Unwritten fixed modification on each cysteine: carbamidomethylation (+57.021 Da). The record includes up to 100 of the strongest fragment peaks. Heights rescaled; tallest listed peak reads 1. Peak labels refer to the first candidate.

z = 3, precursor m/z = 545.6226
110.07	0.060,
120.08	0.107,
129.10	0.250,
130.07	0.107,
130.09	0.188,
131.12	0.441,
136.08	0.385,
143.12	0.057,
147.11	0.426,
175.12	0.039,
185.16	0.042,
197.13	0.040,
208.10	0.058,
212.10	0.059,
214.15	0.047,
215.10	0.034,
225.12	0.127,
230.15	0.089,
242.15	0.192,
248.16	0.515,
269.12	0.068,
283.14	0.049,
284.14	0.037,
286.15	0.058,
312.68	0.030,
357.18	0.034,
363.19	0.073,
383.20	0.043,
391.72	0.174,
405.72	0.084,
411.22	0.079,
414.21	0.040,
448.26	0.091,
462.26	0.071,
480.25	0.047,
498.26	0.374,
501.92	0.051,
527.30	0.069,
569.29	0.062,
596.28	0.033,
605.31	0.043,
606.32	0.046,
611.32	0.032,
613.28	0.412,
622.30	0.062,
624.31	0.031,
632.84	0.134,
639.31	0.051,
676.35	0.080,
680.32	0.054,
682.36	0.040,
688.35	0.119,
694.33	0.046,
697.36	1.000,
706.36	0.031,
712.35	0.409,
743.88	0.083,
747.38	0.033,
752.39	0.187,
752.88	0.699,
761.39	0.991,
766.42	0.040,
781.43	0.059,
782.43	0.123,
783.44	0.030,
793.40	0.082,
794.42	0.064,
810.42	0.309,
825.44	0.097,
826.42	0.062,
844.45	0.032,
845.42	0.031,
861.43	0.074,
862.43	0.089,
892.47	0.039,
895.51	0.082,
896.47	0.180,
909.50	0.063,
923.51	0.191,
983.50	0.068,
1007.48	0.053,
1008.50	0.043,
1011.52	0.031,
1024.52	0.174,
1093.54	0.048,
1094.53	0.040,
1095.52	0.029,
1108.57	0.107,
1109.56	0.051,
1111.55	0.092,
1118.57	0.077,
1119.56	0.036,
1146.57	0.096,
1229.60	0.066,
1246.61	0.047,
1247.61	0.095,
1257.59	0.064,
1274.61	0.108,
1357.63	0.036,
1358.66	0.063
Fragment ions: 147.11 y1, 248.16 y2, 411.22 y3, 498.26 y4, 613.28 y5, 712.35 y6, 825.44 y7, 1011.52 y8, 1108.57 y9, 632.84 y10(2+), 697.36 y11(2+), 761.39 y12(2+), 242.15 b2, 527.30 b4, 312.68 b5(2+), 810.42 b6, 405.72 b6(2+), 923.51 b7, 462.26 b7(2+), 129.10 y1-18, 130.09 y1-17, 230.15 y2-18, 480.25 y4-18, 694.33 y6-18, 688.35 y11-18(2+), 752.39 y12-18(2+), 752.88 y12-17(2+), 225.12 b2-17, 793.40 b6-17, 214.15 a2, 782.43 a6, 895.51 a7, 215.10 int(VD), 284.14 int(PW), 286.15 int(ER), 383.20 int(ERP), 414.21 int(QER), 611.32 int(PWLVD), 136.08 Imm-Y
Plausible peptides:
  LQERPWLVDSYTK	99%
PTMs: none
Molecular formula: C75H115N19O22
Theoretical neutral mass: 1633.8464 Da
Precursor error: -0.3 ppm
Cleavages seen: 12 of 12
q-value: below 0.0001
Protein match: 4'-phosphopantetheine phosphatase (Pank4, Q80YV4)
Organism: Mus musculus
Stretches of unproven order: none
Probable second peptide in the scan: QDLPNAMNAAEITDK/3 at m/z 544.26, with 357.18 b3, 363.19 y3, 605.31 y5, 639.31 b6, 676.35 y6, 861.43 y8, 1274.61 y12

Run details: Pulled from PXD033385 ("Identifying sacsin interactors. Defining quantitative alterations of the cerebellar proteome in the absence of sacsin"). The study's record names Homo sapiens and Mus musculus. Experimental condition: strain: C57BL/6; material: cerebellum; genotype: wild type; extract: whole tissue lysate (8 M urea); method: Orbitrap Exploris 480. Protease used: trypsin. Precursors were fragmented using HCD.